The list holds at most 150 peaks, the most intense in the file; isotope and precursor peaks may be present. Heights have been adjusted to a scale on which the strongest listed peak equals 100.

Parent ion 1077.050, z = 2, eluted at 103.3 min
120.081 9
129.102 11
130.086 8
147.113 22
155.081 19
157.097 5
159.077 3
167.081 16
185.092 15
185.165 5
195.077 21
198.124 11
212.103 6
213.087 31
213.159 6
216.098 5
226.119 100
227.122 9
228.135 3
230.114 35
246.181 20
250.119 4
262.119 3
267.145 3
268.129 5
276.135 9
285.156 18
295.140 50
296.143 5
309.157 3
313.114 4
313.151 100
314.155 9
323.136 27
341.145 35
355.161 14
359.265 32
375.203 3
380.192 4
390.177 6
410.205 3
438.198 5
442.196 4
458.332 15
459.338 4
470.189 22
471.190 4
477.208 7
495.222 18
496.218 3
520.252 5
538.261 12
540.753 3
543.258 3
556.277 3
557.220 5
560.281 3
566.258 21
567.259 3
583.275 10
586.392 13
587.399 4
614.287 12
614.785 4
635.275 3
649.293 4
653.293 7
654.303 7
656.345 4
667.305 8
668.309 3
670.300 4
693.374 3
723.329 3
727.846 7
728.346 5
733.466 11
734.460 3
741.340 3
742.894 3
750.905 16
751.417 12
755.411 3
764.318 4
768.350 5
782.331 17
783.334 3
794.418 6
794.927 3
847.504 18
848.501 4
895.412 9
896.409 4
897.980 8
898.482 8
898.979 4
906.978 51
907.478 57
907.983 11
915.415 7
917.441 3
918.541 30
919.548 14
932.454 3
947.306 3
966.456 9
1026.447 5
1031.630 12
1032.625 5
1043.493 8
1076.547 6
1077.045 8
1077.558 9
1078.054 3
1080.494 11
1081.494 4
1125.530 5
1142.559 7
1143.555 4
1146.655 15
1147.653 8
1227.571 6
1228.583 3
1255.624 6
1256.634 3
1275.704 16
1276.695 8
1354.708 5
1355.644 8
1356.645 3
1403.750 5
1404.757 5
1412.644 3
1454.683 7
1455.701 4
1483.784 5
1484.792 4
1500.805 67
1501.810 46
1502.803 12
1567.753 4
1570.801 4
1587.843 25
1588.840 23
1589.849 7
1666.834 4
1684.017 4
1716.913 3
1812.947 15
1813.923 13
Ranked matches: {"(fo)-SPQPGASPQEDIANFQVLVK": 0.75, "S(fo)PQPGASPQEDIANFQVLVK": 0.15}
Protein: Solute carrier family 15 member 3 (SLC15A3, Q8IY34)
Residues: 296-315
Species: Homo sapiens
Peak assignments, taking the likeliest candidate:
147.11  y1
246.18  y2
359.27  y3
458.33  y4
586.39  y5
733.47  y6
847.50  y7
918.54  y8
1031.63  y9
1146.66  y10
1275.70  y11
1403.75  y12
1500.81  y13
750.91  y13++
1587.84  y14
794.42  y14++
1812.95  y17
906.98  y17++
213.09  b2
341.15  b3
438.20  b4
495.22  b5
566.26  b6
653.29  b7
129.10  y1-H2O
130.09  y1-NH3
693.37  y12-H2O++
1483.78  y13-NH3
1570.80  y14-NH3
897.98  y17-H2O++
195.08  b2-H2O
323.14  b3-H2O
477.21  b5-H2O
635.28  b7-H2O
185.09  a2
313.15  a3
410.21  a4
538.26  a6
1077.05  prec++
155.08  internal PG
159.08  internal AS
185.17  internal VL-CO
198.12  internal PQ-CO
213.16  internal VL
216.10  internal GAS
226.12  internal PQ
228.14  internal QV
262.12  internal NF
276.14  internal FQ
355.16  internal PQE
375.20  internal FQV
380.19  internal PQPG
390.18  internal NFQ
442.20  internal SPQE
470.19  internal PQED
583.28  internal PQEDI
120.08  F immonium
227.12  internal PQ iso1
314.16  a3 iso1
459.34  y4 iso1
471.19  internal PQED iso1
567.26  b6 iso1
587.40  y5 iso1
848.50  y7 iso1
898.48  y17-H2O++ iso1
898.98  y17-H2O++ iso2
907.48  y17++ iso1
907.98  y17++ iso2
919.55  y8 iso1
1032.63  y9 iso1
1147.65  y10 iso1
1404.76  y12 iso1
1484.79  y13-NH3 iso1
1501.81  y13 iso1
1502.80  y13 iso2
1588.84  y14 iso1
1589.85  y14 iso2

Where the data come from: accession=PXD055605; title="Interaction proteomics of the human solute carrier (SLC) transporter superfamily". The origin of the sample is Homo sapiens. Experimental condition: strain: HEK 293 Jump In T-REx; material: cells; genotype: overexpression of strep-HA-tagged SLC15A3; treatment: doxycycline induction; dose: 1 µg/mL doxycycline; time: 24 h induction; medium: high-glucose DMEM with 10% FBS; extract: StrepTactin affinity purification. Digestion enzyme: trypsin. Tandem mass spectra were obtained on Q Exactive by means of HCD fragmentation.